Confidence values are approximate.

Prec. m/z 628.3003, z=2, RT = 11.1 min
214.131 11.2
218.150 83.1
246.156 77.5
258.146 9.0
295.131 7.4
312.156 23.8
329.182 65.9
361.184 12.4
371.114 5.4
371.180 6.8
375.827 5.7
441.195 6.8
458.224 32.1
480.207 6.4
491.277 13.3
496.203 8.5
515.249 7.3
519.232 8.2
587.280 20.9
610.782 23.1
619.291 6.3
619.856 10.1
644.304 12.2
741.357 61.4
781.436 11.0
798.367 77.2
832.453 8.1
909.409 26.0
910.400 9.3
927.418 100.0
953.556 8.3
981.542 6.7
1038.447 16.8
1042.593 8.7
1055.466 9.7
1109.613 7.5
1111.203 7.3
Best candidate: K[+72.0211]QEGPGPEDAR (90%)
PTMs: lactylation on K1
Theoretical neutral mass: 1254.5840 Da
Mass error: +1.6 ppm
Backbone bonds with an ion: 8 of 10
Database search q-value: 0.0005
Protein: Zinc finger protein 512B (ZNF512B, Q96KM6)
Location: 460-470
Precursor neutral mass: 1254.586 Da
Stretches of unproven order: P7-E8, A10-R11
Peak assignments: 246.156 is y2; 361.184 is y3; 587.280 is y5; 644.304 is y6; 741.357 is y7; 371.180 is y7²⁺; 798.367 is y8; 927.418 is y9; 1055.466 is y10; 329.182 is b2; 458.224 is b3; 515.249 is b4; 909.409 is y9-H2O; 910.400 is y9-NH3; 1038.447 is y10-NH3; 519.232 is y10-H2O²⁺; 312.156 is b2-NH3; 441.195 is b3-NH3; 619.291 is prec-H2O²⁺; 496.203 is int(PGPED)

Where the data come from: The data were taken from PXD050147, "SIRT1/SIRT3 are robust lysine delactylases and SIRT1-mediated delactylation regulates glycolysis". The sample was sourced from Homo sapiens. Sample details: strain: HepG2; material: cells; health: hepatoblastoma; genotype: wild type; extract: lysine lactylation peptide enrichment (pan anti-Kla). The digestion used trypsin. Instrument = Q Exactive HF; fragmentation = HCD.